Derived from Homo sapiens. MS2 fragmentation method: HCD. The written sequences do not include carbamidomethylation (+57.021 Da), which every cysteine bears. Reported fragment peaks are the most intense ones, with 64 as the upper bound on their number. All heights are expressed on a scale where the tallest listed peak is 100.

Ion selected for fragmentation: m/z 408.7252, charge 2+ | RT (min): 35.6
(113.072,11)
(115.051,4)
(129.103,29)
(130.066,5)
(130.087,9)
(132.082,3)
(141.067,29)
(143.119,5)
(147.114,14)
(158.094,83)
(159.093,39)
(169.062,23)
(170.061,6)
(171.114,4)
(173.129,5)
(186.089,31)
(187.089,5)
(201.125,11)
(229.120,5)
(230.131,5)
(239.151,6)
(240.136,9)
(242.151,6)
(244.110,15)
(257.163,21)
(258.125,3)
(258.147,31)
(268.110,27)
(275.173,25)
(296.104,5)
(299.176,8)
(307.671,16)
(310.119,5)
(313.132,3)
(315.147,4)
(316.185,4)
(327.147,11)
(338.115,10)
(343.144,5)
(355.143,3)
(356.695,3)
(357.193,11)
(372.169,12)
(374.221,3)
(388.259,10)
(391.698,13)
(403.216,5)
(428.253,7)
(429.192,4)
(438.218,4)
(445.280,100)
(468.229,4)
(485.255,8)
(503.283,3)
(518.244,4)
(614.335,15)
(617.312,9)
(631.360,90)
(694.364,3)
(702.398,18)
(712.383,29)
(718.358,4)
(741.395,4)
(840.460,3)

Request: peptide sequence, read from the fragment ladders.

The neutral mass is 815.436 Da for the 2+ precursor at m/z 408.7252.

Starting from water plus a proton (19.018), the y series reads from the C-terminus:
y1 147.114: +128.096 = K
y2 275.173: +128.059 = Q
y3 388.259: +113.086 = L/I
y4 445.280: +57.021 = G
y5 631.360: +186.080 = W
y6 702.398: +71.038 = A
Going from the last y ion to the whole peptide (MH+): 114.05 = N

b ladder as read from the N-terminus, with a proton (1.007) as the base:
b2 186.089: +185.082 = perhaps A + N, or G + Q (order unknown)
b3 372.169: +186.080 = W
b4 429.192: +57.023 = G
Last b ion to MH+ minus water: 369.24 = an open gap

The peptide in the match is NAWGIQK, at 815.429 Da by calculation. Note that the steps do not separate L from I.

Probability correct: 0.99
Ion assignments: 129.103 y(1)-H2O | 130.087 y(1)-NH3 | 143.119 int(GI-CO) | 147.114 y(1) | 158.094 a(2) | 159.093 immonium W | 169.062 b(2)-NH3 | 171.114 int(GI) | 186.089 b(2) | 230.131 int(AW-CO) | 242.151 int(IQ) | 244.110 int(WG) | 257.163 y(2)-H2O | 258.125 int(AW) | 258.147 y(2)-NH3 | 275.173 y(2) | 299.176 int(GIQ) | 307.671 y(5)-NH3²⁺ | 315.147 int(AWG) | 316.185 y(5)²⁺ | 355.143 b(3)-NH3 | 357.193 int(WGI) | 372.169 b(3) | 388.259 y(3) | 428.253 y(4)-NH3 | 429.192 b(4) | 445.280 y(4) | 485.255 int(WGIQ) | 614.335 y(5)-NH3 | 631.360 y(5) | 702.398 y(6)